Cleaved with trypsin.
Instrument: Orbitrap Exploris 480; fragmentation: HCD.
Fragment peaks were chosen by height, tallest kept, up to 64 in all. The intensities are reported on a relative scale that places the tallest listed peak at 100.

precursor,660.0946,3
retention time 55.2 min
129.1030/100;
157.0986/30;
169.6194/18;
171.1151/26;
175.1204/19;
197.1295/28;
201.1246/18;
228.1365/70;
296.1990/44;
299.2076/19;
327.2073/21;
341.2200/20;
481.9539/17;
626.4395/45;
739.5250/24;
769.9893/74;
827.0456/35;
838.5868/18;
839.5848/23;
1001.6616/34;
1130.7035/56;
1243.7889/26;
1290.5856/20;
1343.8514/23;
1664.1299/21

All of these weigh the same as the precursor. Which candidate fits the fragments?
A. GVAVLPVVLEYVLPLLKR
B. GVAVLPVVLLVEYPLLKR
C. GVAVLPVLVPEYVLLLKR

The answer is GVAVLPVVLEYVLPLLKR, option A. Matched fragment ions of the b and y series: 11 for A, 8 for B and 6 for C.

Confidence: 99%
Ion assignments:
129.1030 → a(2)
157.0986 → b(2)
171.1151 → internal-VA
175.1204 → y(1)
197.1295 → internal-PV
228.1365 → b(3)
296.1990 → internal-PVV
327.2073 → b(4)
626.4395 → y(5)
739.5250 → y(6)
769.9893 → y(13)^2+
838.5868 → y(7)
1001.6616 → y(8)
1130.7035 → y(9)
1243.7889 → y(10)